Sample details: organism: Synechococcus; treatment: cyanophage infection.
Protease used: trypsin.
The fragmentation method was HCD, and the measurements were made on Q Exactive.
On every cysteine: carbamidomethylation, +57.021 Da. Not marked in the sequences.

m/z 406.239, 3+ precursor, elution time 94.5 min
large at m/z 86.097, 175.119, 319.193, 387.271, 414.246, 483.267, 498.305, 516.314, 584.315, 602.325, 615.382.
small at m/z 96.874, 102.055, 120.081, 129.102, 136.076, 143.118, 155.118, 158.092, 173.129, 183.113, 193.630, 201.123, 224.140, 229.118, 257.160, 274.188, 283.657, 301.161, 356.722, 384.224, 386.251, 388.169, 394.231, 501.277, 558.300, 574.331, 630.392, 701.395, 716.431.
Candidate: RGSISTVELVR
Confidence: firm
Could also be: none found
Share of listed intensity explained: 79% | Bond coverage: 8 of 10 | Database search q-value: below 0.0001 | Measured neutral mass: 1215.695 Da | Order not fixed by the main ion series: R1-S3
Fragment annotation:
175.119  y1
274.188  y2
387.271  y3
516.314  y4
615.382  y5
716.431  y6
301.161  b3
414.246  b4
501.277  b5
602.325  b6
701.395  b7
158.092  y1-NH3
257.160  y2-NH3
498.305  y4-H2O
483.267  b5-H2O
584.315  b6-H2O
386.251  a4
574.331  a6
173.129  int. SI-CO
183.113  int. SI-H2O
201.123  int. SI
229.118  int. VE
86.097  L/I immonium
102.055  E immonium